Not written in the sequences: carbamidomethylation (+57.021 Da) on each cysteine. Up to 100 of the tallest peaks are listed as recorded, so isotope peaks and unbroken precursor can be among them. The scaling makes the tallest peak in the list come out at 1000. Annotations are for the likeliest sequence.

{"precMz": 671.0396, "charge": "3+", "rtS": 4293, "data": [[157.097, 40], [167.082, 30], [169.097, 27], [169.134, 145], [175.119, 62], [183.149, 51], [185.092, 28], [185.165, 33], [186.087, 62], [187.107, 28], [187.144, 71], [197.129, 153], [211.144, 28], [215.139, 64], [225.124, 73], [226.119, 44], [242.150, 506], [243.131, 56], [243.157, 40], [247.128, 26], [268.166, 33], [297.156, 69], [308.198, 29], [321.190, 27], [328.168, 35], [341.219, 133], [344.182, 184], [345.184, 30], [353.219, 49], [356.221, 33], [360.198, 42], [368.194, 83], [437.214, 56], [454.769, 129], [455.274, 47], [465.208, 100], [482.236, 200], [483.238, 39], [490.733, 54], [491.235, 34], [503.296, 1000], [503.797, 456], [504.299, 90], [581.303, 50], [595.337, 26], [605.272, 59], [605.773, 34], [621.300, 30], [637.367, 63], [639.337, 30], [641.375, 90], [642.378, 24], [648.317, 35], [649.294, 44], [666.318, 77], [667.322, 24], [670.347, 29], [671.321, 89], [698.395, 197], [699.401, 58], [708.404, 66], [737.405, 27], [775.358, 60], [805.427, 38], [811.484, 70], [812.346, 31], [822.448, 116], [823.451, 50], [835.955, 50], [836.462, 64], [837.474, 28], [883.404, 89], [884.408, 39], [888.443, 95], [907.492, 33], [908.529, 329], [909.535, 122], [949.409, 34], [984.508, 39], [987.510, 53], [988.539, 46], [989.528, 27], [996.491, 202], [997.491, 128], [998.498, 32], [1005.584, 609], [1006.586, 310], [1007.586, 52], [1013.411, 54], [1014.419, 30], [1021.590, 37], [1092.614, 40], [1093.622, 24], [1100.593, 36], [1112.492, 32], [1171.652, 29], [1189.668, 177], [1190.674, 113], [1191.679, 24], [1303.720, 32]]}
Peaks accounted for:
ion	m/z
y1	175.119
y3	360.198
y6	641.375
y6 2+	321.190
y7	698.395
y8	811.484
y9	908.529
y9 2+	454.769
y10	1005.584
y10 2+	503.296
y11	1092.614
y12	1189.668
y12 2+	595.337
y13	1303.720
y18 2+	835.955
b2	242.150
b3	341.219
b7	637.367
b8	708.404
b9	822.448
y4-H2O	455.274
y12-H2O	1171.652
b2-NH3	225.124
b9-NH3	805.427
internal PS-CO	157.097
internal PS-H2O	167.082
internal PA	169.097
internal VP-CO	169.134
internal PI-CO	183.149
internal PS	185.092
internal AN	186.087
internal VP	197.129
internal PI	211.144
internal PAG	226.119
internal VPA	268.166
internal PAGA	297.156
internal PPI	308.198
internal PAGAA	368.194
internal PAGAAN	482.236
internal PAGAAN M+1	483.238
y10 2+ M+1	503.797
y10 2+ M+2	504.299
y6 M+1	642.378
y7 M+1	699.401
b9 M+1	823.451
y18 2+ M+1	836.462
y9 M+1	909.535
y10 M+1	1006.586
y10 M+2	1007.586
y11 M+1	1093.622
y12 M+1	1190.674
y12 M+2	1191.679
Top hit: LQVPAGAANPSPPIGPALGQR, probability 99%
Modified residues: none | Monoisotopic mass: 2010.1011 Da | Matched intensity: 72% | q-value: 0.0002 | Precursor neutral mass: 2010.097 Da
Likely interfering peptide: IEIVLADDAVER, charge 2, m/z 671.86; its peaks: b3 356.221, y7 775.358, y8 888.443, y9 987.510, y10 1100.593

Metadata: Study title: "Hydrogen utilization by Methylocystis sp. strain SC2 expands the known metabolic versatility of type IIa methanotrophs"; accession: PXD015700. Source species: Methylocystis hydrogenophila. Sample details: strain: SC2; material: cells. Protein cleavage by trypsin. Instrument for these spectra: Q Exactive.